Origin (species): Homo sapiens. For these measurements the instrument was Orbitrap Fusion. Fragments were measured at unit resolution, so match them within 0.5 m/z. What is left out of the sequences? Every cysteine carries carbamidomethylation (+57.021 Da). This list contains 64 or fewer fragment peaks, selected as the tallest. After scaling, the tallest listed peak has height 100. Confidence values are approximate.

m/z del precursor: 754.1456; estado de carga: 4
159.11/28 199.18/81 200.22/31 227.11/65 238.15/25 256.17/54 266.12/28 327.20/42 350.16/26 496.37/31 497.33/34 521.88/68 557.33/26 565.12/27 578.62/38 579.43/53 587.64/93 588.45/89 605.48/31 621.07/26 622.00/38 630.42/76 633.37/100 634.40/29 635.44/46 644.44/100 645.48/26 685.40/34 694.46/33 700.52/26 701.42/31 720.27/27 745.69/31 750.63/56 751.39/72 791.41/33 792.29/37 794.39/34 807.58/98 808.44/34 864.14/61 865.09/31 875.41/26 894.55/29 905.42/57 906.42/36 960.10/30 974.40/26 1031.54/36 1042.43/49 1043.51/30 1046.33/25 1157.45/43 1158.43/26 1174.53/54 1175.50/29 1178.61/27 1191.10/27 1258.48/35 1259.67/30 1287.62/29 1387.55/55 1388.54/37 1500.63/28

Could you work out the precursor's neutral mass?
Taking the proton mass 1.00728 off the m/z and then multiplying by 4 gives 3012.553 Da.

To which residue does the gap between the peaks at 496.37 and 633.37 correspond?
Measured gap 137.00 versus residue mass 137.06: a match to histidine (H).

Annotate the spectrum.
y2 +TK[Label:13C(6)15N(2)] at 256.17; y3 +A at 327.20; y5 +TE at 557.33; y6 +Y at 720.27; y7 +A at 791.41; y8 +N at 905.42; y9 +H at 1042.43; y10 +D at 1157.45; y10++ at 579.43; y11 +T at 1258.48; y12 +E at 1387.55; y12++ at 694.46; y13 +I at 1500.63; y13++ at 750.63; y14++ +I at 807.58; y15++ +I at 864.14; y21++ at 1191.10; y21+++ at 794.39; y25+++ at 960.10; b4 at 496.37; b5 +H at 633.37; b10 at 1174.53; b11 +L at 1287.62; b11++ at 644.44; y2-H2O at 238.15; b2-H2O at 266.12; b18-H2O++ or b18-NH3++ at 1046.33; b5 isotope at 634.40; y8 isotope at 906.42; y10 isotope at 1158.43; b10 isotope at 1175.50; y12 isotope at 1388.54

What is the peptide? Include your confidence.
K[Label:13C(6)15N(2)]FVIHPESNNLIIIETDHNAYTEATK[Label:13C(6)15N(2)] (0.99)

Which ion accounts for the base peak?
Peak m/z 633.37 -> b5: the first 5 residues (KFVIH), charge 1+.

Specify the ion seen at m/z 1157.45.
Peak m/z 1157.45 -> y10: the last 10 residues (DHNAYTEATK), charge 1+.